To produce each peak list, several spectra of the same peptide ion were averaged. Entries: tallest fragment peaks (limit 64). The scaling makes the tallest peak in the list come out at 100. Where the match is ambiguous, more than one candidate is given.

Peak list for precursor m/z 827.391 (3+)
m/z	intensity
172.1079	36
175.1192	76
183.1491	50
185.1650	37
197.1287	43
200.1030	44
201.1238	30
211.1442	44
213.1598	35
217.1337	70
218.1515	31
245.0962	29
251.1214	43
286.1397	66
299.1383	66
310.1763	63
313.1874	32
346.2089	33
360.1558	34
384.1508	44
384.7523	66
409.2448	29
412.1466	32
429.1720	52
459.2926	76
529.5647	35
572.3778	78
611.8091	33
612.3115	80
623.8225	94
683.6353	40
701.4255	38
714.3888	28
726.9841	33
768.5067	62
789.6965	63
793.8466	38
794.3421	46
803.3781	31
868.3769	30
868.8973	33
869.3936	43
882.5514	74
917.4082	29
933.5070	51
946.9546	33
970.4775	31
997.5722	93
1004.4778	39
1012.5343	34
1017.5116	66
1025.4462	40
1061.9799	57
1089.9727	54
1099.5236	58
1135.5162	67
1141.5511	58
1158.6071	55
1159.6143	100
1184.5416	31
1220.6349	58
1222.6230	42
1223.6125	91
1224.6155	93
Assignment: LPFDDGVMSQYKENYFHVYK [99%]
Theoretical neutral mass: 2479.1518 Da; Backbone bonds with an ion: 8 of 19; From protein: Uncharacterized protein YfdI (yfdI, P76507); Location: 313-332; Stretches of unproven order: G6-K12, N14-H17, Y19-K20
Assigned peaks: y2 310.1763, y3 409.2448, y7 970.4775, y8 1099.5236, y15 2+ 946.9546, y17 2+ 1061.9799, y18 2+ 1135.5162, y19 3+ 789.6965, b2 211.1442, a2 183.1491

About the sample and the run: The sample is from Escherichia coli. Fragmented by HCD.